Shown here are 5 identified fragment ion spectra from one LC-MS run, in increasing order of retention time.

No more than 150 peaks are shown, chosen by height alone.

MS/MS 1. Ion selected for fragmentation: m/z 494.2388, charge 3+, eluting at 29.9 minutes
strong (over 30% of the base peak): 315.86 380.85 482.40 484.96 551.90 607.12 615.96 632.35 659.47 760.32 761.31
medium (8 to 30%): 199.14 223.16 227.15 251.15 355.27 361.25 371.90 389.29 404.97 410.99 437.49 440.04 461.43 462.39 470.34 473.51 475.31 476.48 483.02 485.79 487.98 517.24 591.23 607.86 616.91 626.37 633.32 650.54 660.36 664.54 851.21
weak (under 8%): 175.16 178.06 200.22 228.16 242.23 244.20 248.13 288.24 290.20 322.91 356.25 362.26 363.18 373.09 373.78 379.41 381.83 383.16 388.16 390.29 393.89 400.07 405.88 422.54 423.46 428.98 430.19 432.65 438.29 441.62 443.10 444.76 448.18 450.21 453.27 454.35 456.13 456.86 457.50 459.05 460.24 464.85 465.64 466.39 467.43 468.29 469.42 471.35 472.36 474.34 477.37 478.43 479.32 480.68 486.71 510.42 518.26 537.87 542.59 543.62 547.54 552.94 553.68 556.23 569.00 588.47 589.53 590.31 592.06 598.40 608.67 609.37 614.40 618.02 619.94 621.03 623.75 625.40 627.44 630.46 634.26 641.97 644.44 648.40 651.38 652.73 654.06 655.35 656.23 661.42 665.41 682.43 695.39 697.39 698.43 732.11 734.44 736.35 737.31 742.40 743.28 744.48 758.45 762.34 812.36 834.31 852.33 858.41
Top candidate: YSQNNEDLKVDR, probability 0.99
Chemical formula: C61H97N19O24 | Calculated mass: 1479.6954 Da | Measured neutral mass: 1479.695 Da
What each peak is:
- 175.16: y1
- 223.16: a2
- 251.15: b2
- 290.20: y2
- 315.86: y5(2+)
- 361.25: b3-H2O
- 362.26: b3-H2O isotope
- 389.29: y3
- 410.99: y10(3+)
- 440.04: y11(3+)
- 483.02: b8(2+)
- 517.24: y4
- 518.26: y4 isotope
- 551.90: y9(2+)
- 607.12: b5
- 615.96: y10(2+)
- 630.46: y5
- 659.47: y11(2+)
- 736.35: b6
- 851.21: b7
- 852.33: b7 isotope

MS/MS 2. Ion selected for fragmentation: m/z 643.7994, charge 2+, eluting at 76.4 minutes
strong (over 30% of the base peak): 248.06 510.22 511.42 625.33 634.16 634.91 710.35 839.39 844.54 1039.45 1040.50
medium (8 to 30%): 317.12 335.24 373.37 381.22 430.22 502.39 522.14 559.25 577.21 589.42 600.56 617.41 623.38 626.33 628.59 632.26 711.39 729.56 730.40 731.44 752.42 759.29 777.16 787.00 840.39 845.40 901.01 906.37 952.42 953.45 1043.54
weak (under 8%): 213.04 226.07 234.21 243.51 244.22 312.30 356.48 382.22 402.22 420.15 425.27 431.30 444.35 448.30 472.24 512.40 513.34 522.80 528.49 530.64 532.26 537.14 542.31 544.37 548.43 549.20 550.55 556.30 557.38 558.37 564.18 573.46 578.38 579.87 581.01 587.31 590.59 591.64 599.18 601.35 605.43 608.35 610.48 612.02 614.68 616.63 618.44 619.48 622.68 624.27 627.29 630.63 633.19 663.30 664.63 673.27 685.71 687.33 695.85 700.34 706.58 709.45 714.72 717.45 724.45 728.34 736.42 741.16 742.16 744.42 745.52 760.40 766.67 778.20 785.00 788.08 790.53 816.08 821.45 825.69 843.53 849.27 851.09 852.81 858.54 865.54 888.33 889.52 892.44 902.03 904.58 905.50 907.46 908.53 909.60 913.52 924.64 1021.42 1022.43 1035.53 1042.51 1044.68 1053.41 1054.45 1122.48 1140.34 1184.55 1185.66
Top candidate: SC[+57.0215]SIESLEFSK, probability 0.99
Chemical formula: C54H87N13O21S | Calculated mass: 1285.5860 Da | Measured neutral mass: 1285.584 Da
What each peak is:
- 234.21: y2
- 248.06: b2
- 317.12: b3-H2O
- 381.22: y3
- 382.22: y3 isotope
- 430.22: b4-H2O
- 431.30: b4-H2O isotope
- 510.22: y4
- 511.42: y9-H2O(2+)
- 559.25: b5-H2O
- 577.21: b5
- 578.38: b5 isotope
- 600.56: y10(2+)
- 623.38: y5
- 624.27: y5 isotope
- 634.91: prec-H2O(2+)
- 710.35: y6
- 711.39: y6 isotope
- 759.29: b7-H2O
- 839.39: y7
- 840.39: y7 isotope
- 888.33: b8-H2O
- 906.37: b8
- 907.46: b8 isotope
- 952.42: y8
- 953.45: y8 isotope
- 1039.45: y9
- 1040.50: y9 isotope
- 1053.41: b9
- 1054.45: b9 isotope
- 1122.48: b10-H2O

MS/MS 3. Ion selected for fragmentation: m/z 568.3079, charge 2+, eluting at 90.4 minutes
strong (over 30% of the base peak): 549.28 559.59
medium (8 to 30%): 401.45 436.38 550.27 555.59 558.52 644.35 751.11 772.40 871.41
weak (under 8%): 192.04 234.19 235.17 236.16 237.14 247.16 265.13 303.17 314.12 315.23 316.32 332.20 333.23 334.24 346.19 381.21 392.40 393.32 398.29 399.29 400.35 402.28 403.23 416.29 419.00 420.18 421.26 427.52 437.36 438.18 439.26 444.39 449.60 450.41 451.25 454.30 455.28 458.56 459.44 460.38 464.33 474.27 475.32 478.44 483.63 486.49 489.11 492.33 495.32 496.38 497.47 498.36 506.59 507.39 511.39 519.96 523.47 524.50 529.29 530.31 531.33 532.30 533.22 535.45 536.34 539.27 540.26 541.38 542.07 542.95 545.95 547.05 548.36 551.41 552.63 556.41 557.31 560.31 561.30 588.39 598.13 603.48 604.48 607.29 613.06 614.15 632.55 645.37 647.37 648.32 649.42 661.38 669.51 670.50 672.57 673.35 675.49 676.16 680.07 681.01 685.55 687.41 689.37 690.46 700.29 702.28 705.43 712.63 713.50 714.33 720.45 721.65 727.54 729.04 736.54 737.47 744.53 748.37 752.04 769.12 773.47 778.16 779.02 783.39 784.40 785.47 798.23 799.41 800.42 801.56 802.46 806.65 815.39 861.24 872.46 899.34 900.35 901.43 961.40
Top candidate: YTVQDLIQR, probability 0.99
Chemical formula: C50H82N14O16 | Calculated mass: 1134.6033 Da | Measured neutral mass: 1134.601 Da
What each peak is:
- 237.14: a2
- 247.16: b2-H2O
- 303.17: y2
- 346.19: b3-H2O
- 416.29: y3
- 436.38: y7(2+)
- 529.29: y4
- 530.31: y4 isotope
- 559.59: prec-H2O(2+)
- 607.29: b5
- 644.35: y5
- 645.37: y5 isotope
- 772.40: y6
- 773.47: y6 isotope
- 815.39: b7-H2O
- 871.41: y7
- 872.46: y7 isotope

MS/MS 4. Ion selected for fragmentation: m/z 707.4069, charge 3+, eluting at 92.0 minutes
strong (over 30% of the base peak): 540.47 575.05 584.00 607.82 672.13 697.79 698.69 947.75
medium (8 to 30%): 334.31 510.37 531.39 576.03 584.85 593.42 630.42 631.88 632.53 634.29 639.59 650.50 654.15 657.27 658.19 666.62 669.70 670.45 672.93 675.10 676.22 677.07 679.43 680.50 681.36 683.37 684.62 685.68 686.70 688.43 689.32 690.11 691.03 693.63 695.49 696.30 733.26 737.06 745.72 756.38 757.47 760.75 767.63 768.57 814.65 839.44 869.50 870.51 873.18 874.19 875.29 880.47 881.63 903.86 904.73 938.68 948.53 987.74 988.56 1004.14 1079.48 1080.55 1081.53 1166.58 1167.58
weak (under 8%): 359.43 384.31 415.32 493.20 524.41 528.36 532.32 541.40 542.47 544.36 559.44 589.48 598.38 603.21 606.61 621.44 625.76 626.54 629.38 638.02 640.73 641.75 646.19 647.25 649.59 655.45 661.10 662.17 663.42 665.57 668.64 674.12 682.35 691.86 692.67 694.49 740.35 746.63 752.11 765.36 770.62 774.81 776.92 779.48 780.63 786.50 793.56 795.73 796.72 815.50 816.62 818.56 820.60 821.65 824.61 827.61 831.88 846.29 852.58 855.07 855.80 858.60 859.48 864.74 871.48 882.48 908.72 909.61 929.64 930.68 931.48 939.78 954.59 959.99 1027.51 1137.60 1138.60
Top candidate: ILSGSQIDKQGLLHVGDVIK, probability 0.99
Chemical formula: C94H162N26O29 | Calculated mass: 2119.2001 Da | Measured neutral mass: 2119.199 Da
What each peak is:
- 531.39: y5
- 584.00: y16(3+)
- 630.42: y6
- 654.15: y12(2+)
- 880.47: y8
- 881.63: b17(2+)
- 947.75: y18(2+)
- 987.74: b19(2+)
- 1004.14: y19(2+)

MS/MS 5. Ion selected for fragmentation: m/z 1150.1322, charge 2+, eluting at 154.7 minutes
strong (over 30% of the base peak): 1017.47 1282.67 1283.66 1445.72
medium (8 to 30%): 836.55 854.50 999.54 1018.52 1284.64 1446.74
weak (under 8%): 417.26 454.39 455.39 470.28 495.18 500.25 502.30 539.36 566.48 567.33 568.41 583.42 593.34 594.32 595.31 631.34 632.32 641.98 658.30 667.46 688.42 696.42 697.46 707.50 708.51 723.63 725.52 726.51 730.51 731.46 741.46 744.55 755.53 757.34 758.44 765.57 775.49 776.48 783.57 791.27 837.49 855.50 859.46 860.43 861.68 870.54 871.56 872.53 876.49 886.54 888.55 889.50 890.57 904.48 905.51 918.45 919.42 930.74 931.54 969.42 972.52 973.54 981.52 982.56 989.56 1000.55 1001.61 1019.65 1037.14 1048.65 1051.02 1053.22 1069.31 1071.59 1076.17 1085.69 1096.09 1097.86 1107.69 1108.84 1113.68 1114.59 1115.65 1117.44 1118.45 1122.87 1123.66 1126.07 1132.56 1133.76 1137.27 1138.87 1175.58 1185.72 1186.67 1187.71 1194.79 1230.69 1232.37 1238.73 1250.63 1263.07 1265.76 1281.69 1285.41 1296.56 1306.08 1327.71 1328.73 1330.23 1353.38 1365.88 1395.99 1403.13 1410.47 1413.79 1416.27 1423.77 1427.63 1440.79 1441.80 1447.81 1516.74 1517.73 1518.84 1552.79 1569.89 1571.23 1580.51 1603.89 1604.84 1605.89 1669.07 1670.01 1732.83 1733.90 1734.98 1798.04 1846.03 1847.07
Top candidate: ILQVLESAYPNVLEVEDLVR, probability 0.99
Chemical formula: C104H171N25O33 | Calculated mass: 2298.2471 Da | Measured neutral mass: 2298.250 Da
What each peak is:
- 631.34: y5
- 632.32: y5 isotope
- 696.42: b6
- 697.46: b6 isotope
- 730.51: y6
- 731.46: y6 isotope
- 836.55: b8-H2O
- 854.50: b8
- 855.50: b8 isotope
- 859.46: y7
- 860.43: y7 isotope
- 972.52: y8
- 973.54: y8 isotope
- 999.54: b9-H2O
- 1017.47: b9
- 1018.52: b9 isotope
- 1185.72: y10
- 1186.67: y10 isotope
- 1282.67: y11
- 1283.66: y11 isotope
- 1327.71: b12
- 1328.73: b12 isotope
- 1445.72: y12
- 1446.74: y12 isotope
- 1516.74: y13
- 1569.89: b14
- 1603.89: y14
- 1604.84: y14 isotope

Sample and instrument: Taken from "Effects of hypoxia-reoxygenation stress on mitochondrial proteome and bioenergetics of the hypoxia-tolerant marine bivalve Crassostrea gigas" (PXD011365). The analysed material came from Magallana gigas. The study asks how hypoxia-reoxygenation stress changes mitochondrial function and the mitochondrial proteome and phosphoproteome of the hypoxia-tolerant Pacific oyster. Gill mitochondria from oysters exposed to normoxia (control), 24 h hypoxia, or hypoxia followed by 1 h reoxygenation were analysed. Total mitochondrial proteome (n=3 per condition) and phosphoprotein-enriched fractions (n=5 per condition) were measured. Sample conditions: material: gill mitochondria; extract: phosphoprotein-enriched mitochondrial proteins. The enzyme used for digestion was trypsin. How were the ions fragmented? By CID. Fragments were measured at unit resolution, so match them within 0.5 m/z.